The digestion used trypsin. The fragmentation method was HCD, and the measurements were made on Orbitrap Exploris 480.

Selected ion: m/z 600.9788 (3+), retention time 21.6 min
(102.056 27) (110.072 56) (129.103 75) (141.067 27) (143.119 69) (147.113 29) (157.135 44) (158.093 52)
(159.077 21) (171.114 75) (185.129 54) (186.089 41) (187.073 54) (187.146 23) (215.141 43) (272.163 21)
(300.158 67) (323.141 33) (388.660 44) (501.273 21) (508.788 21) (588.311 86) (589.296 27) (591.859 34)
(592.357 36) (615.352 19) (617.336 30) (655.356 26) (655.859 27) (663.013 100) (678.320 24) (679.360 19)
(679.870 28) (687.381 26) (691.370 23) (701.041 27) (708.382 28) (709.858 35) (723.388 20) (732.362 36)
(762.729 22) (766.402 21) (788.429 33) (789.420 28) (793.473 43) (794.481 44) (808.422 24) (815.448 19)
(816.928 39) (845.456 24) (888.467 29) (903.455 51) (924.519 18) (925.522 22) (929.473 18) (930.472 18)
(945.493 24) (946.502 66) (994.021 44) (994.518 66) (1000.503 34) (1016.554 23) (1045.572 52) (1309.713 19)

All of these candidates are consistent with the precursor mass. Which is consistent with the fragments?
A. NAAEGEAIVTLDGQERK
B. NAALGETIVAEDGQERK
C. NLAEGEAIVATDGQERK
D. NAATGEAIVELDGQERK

Choice A, NAAEGEAIVTLDGQERK.

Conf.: confident
Peak assignments: {"y1": 147.113, "y5": 617.336, "y6": 732.362, "y7": 845.456, "y8": 946.502, "y9": 1045.572, "y11 2+": 615.352, "y12 2+": 679.870, "y13 2+": 708.382, "y15 2+": 808.422, "b2": 186.089, "y1-H2O": 129.103, "y8-NH3": 929.473, "a2": 158.093, "immonium E": 102.056, "y8-NH3 13C": 930.472}